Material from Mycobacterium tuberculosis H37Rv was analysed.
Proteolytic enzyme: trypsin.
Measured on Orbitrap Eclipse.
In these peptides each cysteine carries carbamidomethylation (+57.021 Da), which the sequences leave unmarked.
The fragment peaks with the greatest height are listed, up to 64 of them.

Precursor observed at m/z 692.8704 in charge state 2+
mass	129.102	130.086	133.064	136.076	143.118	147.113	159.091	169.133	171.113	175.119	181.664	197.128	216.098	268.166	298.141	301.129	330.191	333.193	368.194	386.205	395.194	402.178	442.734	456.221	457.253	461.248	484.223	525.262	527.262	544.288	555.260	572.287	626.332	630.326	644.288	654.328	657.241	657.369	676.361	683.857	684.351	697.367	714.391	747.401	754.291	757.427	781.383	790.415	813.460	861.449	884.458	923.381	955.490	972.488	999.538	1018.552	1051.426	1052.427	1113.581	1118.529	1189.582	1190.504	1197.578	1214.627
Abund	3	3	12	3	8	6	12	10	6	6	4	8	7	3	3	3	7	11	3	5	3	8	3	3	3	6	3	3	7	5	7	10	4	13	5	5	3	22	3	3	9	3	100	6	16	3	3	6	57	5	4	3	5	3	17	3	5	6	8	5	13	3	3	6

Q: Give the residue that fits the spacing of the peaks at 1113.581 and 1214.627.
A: Gap: 101.046 | Match: threonine (T) | Residue mass: 101.048

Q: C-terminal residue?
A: That is arginine (R).

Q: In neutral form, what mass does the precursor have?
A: 1383.726 Da [(m/z − 1.00728) × 2].

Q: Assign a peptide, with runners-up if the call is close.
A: AVTNWVGPVGTGAR (confidence 99%)

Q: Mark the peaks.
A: 714.391 y8, 813.460 y9, 657.369 y7, 999.538 y10, 159.091 imm W, 169.133 PV-28 internal, 572.287 b5, 684.351 prec-17^2, 143.118 a2, 1113.581 y11, 197.128 PV internal, 402.178 TNW internal, 216.098 TN internal, 555.260 b5-17, 461.248 y5, 175.119 y1, 171.113 b2, 1214.627 y12, 544.288 a5, 654.328 b6-17, 386.205 b4, 301.129 NW internal, 697.367 y8-17, 368.194 b4-18

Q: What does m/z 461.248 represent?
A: The signal at m/z 461.248 corresponds to y5, namely the last 5 residues (GTGAR), charge 1+.

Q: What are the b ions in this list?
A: b2, b4 and b5.

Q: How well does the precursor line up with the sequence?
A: Calculated m/z: 692.8702; error: +0.3 ppm.

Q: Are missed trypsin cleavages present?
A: It has none.